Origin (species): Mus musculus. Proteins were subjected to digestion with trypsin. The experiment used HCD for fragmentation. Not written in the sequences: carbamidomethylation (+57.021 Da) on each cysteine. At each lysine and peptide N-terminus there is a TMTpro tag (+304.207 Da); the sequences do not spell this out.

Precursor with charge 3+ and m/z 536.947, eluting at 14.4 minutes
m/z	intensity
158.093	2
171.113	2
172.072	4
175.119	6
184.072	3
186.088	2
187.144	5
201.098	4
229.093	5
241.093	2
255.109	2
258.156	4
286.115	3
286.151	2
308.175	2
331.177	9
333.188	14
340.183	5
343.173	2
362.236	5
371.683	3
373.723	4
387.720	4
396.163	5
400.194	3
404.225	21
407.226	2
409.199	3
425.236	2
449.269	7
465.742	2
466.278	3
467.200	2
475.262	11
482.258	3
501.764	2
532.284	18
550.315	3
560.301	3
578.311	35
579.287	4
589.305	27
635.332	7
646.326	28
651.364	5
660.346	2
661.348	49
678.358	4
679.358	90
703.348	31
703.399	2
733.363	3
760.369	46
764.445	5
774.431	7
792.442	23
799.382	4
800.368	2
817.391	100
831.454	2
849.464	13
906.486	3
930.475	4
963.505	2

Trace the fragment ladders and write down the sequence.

The 3+ precursor ion, m/z 536.947, has neutral mass 1607.819 Da.

y ions in order from the C-terminus, measured from water plus a proton (19.018):
y1 175.119: +156.101 = R
y3 333.188: +158.069 = a gap consistent with A + S, or G + T
y4 404.225: +71.037 = A
y5 475.262: +71.037 = A
y6 532.284: +57.022 = G
y7 589.305: +57.021 = G
y8 646.326: +57.021 = G
y9 703.348: +57.022 = G
y10 760.369: +57.021 = G
y11 817.391: +57.022 = G
y12 930.475: +113.084 = L/I
MH+ - last y ion: 678.35 = a gap of unknown composition

b series, N-terminal end first, starting from the mass of a proton (1.007):
b1 362.236: +361.229 = G with the terminal +304.21
b2 449.269: +87.033 = S
b3 578.311: +129.042 = E
b4 679.358: +101.047 = T
b5 792.442: +113.084 = L/I
b6 849.464: +57.022 = G
b7 906.486: +57.022 = G
b8 963.505: +57.019 = G

What the steps support is GSETLGGGGGGAA[158.069 Da]R; they leave the rest open. L = Leu or Ile.

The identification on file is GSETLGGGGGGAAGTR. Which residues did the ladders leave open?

GT accounts for the 158.069 gap (calc. 158.069).
Peptide mass: 1607.819 Da (calculated).

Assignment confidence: near certain
Interpreted peaks:
| m/z | ion |
|---|---|
| 158.093 | y1-NH3 |
| 171.113 | LG internal |
| 172.072 | GGG internal |
| 175.119 | y1 |
| 186.088 | GGA internal |
| 229.093 | GGGG internal |
| 258.156 | y2-H2O |
| 286.151 | y7-H2O^2+ |
| 333.188 | y3 |
| 343.173 | y9-H2O^2+ |
| 362.236 | b1 |
| 371.683 | y10-H2O^2+ |
| 400.194 | y11-H2O^2+ |
| 404.225 | y4 |
| 409.199 | y11^2+ |
| 449.269 | b2 |
| 465.742 | y12^2+ |
| 475.262 | y5 |
| 532.284 | y6 |
| 550.315 | a3 |
| 560.301 | b3-H2O |
| 578.311 | b3 |
| 589.305 | y7 |
| 646.326 | y8 |
| 651.364 | a4 |
| 661.348 | b4-H2O |
| 679.358 | b4 |
| 703.348 | y9 |
| 760.369 | y10 |
| 764.445 | a5 |
| 774.431 | b5-H2O |
| 792.442 | b5 |
| 799.382 | y11-H2O |
| 800.368 | y11-NH3 |
| 817.391 | y11 |
| 831.454 | b6-H2O |
| 849.464 | b6 |
| 906.486 | b7 |
| 930.475 | y12 |
| 963.505 | b8 |